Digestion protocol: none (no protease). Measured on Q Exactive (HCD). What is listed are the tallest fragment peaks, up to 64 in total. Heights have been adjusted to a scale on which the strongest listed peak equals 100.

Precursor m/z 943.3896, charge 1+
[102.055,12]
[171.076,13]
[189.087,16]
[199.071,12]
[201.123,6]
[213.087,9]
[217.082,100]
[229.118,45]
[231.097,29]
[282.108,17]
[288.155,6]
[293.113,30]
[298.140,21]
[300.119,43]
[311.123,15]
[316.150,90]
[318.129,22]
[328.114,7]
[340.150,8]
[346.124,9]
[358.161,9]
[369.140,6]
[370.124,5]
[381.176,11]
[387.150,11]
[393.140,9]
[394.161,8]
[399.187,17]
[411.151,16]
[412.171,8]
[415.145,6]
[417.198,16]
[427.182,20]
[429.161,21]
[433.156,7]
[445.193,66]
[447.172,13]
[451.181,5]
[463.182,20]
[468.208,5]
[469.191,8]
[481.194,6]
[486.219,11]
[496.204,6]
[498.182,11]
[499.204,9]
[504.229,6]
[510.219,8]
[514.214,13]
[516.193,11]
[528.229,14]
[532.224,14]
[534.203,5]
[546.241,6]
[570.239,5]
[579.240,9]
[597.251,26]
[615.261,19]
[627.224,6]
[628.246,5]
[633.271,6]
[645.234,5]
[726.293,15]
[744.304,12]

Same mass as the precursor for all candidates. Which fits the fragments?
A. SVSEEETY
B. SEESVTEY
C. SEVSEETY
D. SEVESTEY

It is D, SEVESTEY. b and y ions matched in the spectrum: 2 for A, 7 for B, 5 for C and 9 for D.

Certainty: 0.99
Peak annotations: E immonium (102.06), a(2) (189.09), b(2) (217.08), a(3) (288.16), y(2)-H2O (293.11), EST-H2O internal (300.12), y(2) (311.12), b(3) (316.15), EST internal (318.13), EVE-H2O internal (340.15), EVE internal (358.16), y(3)-H2O (394.16), y(3) (412.17), a(4) (417.20), b(4)-H2O (427.18), b(4) (445.19), ESTE internal (447.17), y(4)-H2O (481.19), y(4) (499.20), a(5) (504.23), b(5)-H2O (514.21), b(5) (532.22), b(6)-H2O (615.26), y(5) (628.25), b(6) (633.27), b(7)-H2O (744.30)